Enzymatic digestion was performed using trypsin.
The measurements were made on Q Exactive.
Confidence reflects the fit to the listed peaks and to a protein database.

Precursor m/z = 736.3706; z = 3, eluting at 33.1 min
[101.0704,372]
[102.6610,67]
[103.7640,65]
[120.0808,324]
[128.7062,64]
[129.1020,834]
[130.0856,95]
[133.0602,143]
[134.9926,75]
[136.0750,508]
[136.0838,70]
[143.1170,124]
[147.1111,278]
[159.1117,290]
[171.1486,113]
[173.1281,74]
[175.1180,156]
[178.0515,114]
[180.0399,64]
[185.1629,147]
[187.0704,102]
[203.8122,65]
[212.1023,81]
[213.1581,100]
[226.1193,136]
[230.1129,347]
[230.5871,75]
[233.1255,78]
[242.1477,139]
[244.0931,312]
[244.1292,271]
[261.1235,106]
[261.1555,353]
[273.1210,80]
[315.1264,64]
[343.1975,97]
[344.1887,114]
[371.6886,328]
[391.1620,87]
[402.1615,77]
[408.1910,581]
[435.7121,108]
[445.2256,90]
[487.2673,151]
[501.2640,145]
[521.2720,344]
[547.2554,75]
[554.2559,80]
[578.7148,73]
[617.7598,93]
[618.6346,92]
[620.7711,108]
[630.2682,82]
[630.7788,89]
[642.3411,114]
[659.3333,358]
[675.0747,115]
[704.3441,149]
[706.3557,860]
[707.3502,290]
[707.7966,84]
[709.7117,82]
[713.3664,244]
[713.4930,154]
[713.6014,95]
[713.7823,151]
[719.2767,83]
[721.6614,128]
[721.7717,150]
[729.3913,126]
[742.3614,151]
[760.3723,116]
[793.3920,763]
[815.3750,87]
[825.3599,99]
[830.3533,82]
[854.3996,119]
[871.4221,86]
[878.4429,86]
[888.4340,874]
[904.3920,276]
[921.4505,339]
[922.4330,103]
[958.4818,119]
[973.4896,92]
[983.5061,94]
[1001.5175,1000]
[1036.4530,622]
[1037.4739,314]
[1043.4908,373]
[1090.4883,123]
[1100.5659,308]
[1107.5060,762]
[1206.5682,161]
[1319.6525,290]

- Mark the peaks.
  [(101.07, "imm. Q"), (129.10, "y1-H2O"), (130.09, "y1-NH3"), (147.11, "y1"), (185.16, "internal LV-CO"), (187.07, "internal AD"), (212.10, "internal TQ-H2O"), (213.16, "internal LV"), (226.12, "b2-H2O"), (230.11, "internal TQ"), (242.15, "internal QL"), (244.09, "internal DQ"), (244.13, "b2"), (261.12, "internal IM[+15.9949]"), (261.16, "y2"), (315.13, "internal ADQ"), (343.20, "internal ITQ"), (344.19, "y3-CH4SO"), (371.69, "b7-H2O^2"), (391.16, "y3-NH3"), (402.16, "internal ADQS"), (408.19, "y3"), (435.71, "b8-H2O^2"), (501.26, "b9^2"), (521.27, "y4"), (554.26, "y10^2"), (659.33, "b6"), (706.36, "y6"), (742.36, "b7-H2O"), (760.37, "b7"), (793.39, "y7"), (871.42, "b8-NH3"), (888.43, "b8"), (921.45, "y8"), (973.49, "y18-H2O^2"), (983.51, "b9-H2O"), (1001.52, "b9"), (1036.45, "y9"), (1090.49, "y10-NH3"), (1107.51, "y10"), (1206.57, "y11"), (1319.65, "y12")]

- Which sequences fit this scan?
  DKTSNITQLVADQSGQIM[+15.9949]NK (high, 99%)

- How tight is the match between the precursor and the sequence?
  Using the theoretical m/z of 736.3706, one obtains an error of 0.0 ppm.

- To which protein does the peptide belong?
  Uncharacterized protein YtxH (ytxH, P40780), residues 72 to 91.

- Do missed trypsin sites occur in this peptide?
  1 found, after K2.